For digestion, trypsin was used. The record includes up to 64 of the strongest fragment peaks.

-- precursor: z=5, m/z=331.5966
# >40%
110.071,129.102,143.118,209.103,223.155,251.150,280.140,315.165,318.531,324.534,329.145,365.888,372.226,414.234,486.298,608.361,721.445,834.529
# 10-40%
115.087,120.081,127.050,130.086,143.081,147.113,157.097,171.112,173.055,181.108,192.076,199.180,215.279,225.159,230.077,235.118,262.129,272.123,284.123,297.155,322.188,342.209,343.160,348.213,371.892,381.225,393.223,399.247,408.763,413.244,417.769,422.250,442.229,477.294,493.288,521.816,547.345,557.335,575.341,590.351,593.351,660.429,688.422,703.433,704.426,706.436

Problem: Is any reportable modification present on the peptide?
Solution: None.

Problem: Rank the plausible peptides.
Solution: VGDGLVAAHIIARPHK
Match confidence: 99%

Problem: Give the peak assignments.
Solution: 110.071 -> immonium H, 115.087 -> int AA-CO, 129.102 -> a2, 130.086 -> y1-NH3, 143.081 -> int AA, 143.118 -> int GL-CO, 147.113 -> y1, 157.097 -> b2, 171.112 -> int GL, 173.055 -> int GD, 181.108 -> int AH-CO, 209.103 -> int AH, 223.155 -> int HI-CO, 230.077 -> int GDG, 235.118 -> int PH, 251.150 -> int HI, 272.123 -> b3, 280.140 -> int AAH, 322.188 -> int AHI, 324.534 -> y8+++, 329.145 -> b4, 343.160 -> int GDGL, 348.213 -> y9+++, 371.892 -> y10+++, 372.226 -> y10+++ isotope, 381.225 -> y3, 393.223 -> int AAHI, 414.234 -> a5, 417.769 -> y7++, 442.229 -> b5, 486.298 -> y8++, 521.816 -> y9++, 557.335 -> y10++, 608.361 -> y5, 721.445 -> y6, 834.529 -> y7

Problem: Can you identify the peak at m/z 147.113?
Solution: The ion at m/z 147.113 is y1, corresponding to the last residue (K), charge 1+.

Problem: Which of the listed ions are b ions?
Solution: b2, b3, b4 and b5.

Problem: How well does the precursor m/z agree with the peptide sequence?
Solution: With a calculated m/z of 331.5968, the error comes to -0.5 ppm.